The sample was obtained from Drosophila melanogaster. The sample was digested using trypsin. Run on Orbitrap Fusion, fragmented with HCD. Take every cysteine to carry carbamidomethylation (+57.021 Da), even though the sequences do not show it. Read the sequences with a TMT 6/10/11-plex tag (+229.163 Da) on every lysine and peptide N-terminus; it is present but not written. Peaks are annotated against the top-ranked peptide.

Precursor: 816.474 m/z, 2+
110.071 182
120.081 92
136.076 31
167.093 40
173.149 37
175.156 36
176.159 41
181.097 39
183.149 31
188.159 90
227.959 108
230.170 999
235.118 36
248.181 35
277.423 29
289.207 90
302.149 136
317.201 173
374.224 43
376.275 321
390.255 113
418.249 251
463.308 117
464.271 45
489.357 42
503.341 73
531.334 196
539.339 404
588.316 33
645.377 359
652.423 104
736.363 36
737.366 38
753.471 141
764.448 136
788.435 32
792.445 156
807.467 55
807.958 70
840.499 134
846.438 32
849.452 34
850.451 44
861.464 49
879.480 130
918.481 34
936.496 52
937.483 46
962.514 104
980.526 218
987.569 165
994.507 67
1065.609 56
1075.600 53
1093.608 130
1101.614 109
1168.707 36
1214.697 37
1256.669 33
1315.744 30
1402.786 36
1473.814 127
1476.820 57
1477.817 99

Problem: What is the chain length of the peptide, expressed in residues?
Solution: Residue count: 10.

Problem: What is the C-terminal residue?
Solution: K, that is, lysine.

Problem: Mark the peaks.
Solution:
376.275  y1
539.339  y2
652.423  y3
753.471  y4
840.499  y5
987.569  y6
1101.614  y7
1214.697  y8
1315.744  y9
317.201  b1
418.249  b2
531.334  b3
645.377  b4
792.445  b5
879.480  b6
980.526  b7
1093.608  b8
1256.669  b9
861.464  b6-H2O
962.514  b7-H2O
1075.600  b8-H2O
289.207  a1
390.255  a2
503.341  a3
764.448  a5
1065.609  a8
807.467  p-H2O²⁺
807.958  p-NH3²⁺
120.081  imm. F
136.076  imm. Y
230.170  whole tag

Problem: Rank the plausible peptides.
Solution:
  STLNFSTIYK 99%